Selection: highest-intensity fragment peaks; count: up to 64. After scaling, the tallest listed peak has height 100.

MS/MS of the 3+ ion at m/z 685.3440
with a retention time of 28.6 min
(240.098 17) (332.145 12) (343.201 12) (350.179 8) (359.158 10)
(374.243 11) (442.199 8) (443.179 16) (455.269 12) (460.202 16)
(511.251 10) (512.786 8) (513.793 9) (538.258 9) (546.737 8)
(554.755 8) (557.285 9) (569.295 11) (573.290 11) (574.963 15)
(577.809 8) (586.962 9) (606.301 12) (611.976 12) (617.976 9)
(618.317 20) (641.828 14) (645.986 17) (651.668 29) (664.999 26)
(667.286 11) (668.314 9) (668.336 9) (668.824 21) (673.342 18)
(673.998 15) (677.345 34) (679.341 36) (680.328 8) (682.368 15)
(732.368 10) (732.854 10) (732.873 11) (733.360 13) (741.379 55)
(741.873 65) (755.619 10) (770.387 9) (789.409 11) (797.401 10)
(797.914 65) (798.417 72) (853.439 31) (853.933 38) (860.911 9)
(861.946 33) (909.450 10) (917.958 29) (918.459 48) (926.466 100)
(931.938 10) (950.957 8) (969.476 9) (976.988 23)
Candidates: {"TTEQLQAEEDKVNH[Carbamidomethyl]LNK": "uncertain", "TTEQLQAEEDK[Carbamidomethyl]VNHLNK": "outside chance"}
The doubt is over which residue is modified.
Precursor neutral mass: 2053.010 Da
Labelled peaks (best match): 332.145 (b3), 343.201 (DKV internal), 359.158 (TEQ internal), 374.243 (y3), 442.199 (b4-H2O), 443.179 (b4-NH3), 455.269 (y7++), 460.202 (b4), 512.786 (y8++), 573.290 (b5), 574.963 (y14+++), 641.828 (y10++), 651.668 (y16+++), 668.336 (y11-H2O++), 668.824 (y11-NH3++), 677.345 (y11++), 679.341 (parent-H2O+++), 682.368 (y5), 732.368 (y12-H2O++), 732.854 (y12-NH3++), 732.873 (y12-H2O++ isotope), 733.360 (y12-NH3++ isotope), 741.379 (y12++), 789.409 (y13-NH3++), 797.914 (y13++), 798.417 (y13++ isotope), 853.439 (y14-NH3++), 853.933 (y14-NH3++ isotope), 861.946 (y14++), 917.958 (y15-NH3++), 918.459 (y15-NH3++ isotope), 926.466 (y15++), 976.988 (y16++)

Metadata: Sample origin: Adineta vaga. Experimental condition: material: whole animal soluble protein extract. Digested with trypsin. Measured on timsTOF Pro.